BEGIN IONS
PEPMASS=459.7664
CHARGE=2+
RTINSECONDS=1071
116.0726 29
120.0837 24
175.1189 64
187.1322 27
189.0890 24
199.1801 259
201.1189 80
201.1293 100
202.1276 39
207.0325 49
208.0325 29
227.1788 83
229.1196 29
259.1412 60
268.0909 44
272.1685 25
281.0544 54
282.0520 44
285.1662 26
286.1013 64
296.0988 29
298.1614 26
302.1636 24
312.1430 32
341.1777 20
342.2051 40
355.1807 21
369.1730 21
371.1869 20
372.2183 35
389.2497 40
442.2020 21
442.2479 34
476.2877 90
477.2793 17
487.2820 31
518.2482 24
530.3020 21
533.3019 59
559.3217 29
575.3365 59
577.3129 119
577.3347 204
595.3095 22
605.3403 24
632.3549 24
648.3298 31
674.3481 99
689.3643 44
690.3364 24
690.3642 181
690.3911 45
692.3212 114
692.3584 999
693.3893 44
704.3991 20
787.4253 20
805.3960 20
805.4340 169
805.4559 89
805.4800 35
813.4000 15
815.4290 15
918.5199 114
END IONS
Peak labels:
y1 +R	175.1189
y3 +LT	389.2497
y4 +S	476.2877
y5 +T	577.3347
y6 +D	692.3584
y7 +I	805.4340
b2 +II	227.1788
b3 +D	342.2051
y2-17	259.1412
y3-17	372.2183
y5-18	559.3217
y6-18	674.3481
y7-18	787.4253
a2	199.1801
internal TS	189.0890
internal ID	229.1196
Candidates, best first:
1) IIDTSLTR | confident
PTMs: none | Calculated monoisotopic mass: 917.5182 Da | Error: +0.1 ppm | Matched intensity: 52% | Bond coverage: 6 of 7 | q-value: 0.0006 | Protein match: Peptidyl-prolyl cis-trans isomerase FKBP11 (Fkbp11, Q9D1M7) | Taxon: Mus musculus | Residues whose order the peaks leave open: L6-T7

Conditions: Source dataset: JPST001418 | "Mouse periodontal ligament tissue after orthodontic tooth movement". Origin (species): Mus musculus. Sample conditions: strain: C57BL/6J; material: periodontal ligament, distal side (tension); treatment: none (contralateral control molar); time: 14 days. The digest was prepared with trypsin. The mass spectrometer used for acquisition was TripleTOF 5600.